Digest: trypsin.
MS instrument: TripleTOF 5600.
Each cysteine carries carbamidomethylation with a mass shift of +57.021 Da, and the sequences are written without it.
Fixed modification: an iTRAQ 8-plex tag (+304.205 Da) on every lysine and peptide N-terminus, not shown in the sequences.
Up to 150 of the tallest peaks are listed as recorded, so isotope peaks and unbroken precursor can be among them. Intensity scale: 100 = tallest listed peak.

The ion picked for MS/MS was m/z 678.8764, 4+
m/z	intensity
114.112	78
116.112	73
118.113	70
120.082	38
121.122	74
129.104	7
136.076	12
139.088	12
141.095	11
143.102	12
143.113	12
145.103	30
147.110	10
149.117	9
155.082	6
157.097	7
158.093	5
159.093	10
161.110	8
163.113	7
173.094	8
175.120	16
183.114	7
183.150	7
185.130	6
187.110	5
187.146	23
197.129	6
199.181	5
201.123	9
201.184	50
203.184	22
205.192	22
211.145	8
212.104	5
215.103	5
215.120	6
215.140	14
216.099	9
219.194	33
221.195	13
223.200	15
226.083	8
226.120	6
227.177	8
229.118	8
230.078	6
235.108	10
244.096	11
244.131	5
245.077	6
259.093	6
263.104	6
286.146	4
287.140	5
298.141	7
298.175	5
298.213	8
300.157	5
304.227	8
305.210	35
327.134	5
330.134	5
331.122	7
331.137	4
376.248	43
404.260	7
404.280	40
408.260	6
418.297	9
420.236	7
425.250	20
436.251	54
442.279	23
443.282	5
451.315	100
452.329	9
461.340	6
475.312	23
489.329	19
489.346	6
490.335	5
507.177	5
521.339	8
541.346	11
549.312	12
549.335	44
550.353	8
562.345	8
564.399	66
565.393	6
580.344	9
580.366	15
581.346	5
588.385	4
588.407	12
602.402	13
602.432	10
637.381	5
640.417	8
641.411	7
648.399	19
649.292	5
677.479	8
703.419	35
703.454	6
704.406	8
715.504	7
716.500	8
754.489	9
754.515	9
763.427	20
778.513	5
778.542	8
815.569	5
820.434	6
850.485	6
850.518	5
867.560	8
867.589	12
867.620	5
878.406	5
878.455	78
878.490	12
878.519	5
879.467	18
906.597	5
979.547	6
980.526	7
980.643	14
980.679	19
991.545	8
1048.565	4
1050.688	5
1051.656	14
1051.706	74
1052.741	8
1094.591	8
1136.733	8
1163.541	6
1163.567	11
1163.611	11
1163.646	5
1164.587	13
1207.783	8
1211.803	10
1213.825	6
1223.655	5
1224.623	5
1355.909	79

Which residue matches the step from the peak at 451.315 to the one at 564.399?
Gap 113.084: leucine or isoleucine (L/I), residue mass 113.084.

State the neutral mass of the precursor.
Subtract 1.00728 from the m/z and multiply the result by 4: 2711.476 Da.

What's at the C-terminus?
It is lysine (K).

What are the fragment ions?
451.315 y1, 564.399 y2, 778.542 y4, 906.597 y6, 436.251 b1, 549.335 b2, 648.399 b3, 763.427 b4, 878.455 b5, 991.545 b6, 1048.565 b7, 408.260 a1, 521.339 a2, 331.122 internal TND, 305.210 whole tag, 114.112 tag reporter, 116.112 tag reporter, 118.113 tag reporter, 121.122 tag reporter

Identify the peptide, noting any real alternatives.
MLVDDIGDVTITNDGATILK 0.99